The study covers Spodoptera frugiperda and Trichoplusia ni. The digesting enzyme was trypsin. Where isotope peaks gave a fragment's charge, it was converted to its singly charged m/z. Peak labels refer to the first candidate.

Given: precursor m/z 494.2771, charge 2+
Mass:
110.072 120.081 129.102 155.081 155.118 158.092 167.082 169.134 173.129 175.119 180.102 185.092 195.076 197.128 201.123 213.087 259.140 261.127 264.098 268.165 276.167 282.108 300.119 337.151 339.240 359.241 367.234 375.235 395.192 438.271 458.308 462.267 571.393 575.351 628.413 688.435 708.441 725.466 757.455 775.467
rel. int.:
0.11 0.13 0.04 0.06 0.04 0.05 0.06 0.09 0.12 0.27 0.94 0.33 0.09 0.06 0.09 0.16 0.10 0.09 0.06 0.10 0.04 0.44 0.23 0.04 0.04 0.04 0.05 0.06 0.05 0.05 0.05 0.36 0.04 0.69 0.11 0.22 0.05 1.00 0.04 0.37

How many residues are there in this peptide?
The peptide is 9 residues long.

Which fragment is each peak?
- y1, 175.119
- y2, 276.167
- y3, 375.235
- y4, 462.267
- y5, 575.351
- y6, 688.435
- y7, 775.467
- b2, 213.087
- b3, 300.119
- y1-NH3, 158.092
- y2-NH3, 259.140
- y7-H2O, 757.455
- b2-H2O, 195.076
- b3-H2O, 282.108
- b4-H2O, 395.192
- a2, 185.092
- int SI-CO, 173.129
- int SI, 201.123

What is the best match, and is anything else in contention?
* DPSILSVTR (firm, 99%)

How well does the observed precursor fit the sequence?
We calculate m/z 494.2771, so the error is 0.0 ppm.

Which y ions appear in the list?
y1, y2, y3, y4, y5, y6 and y7.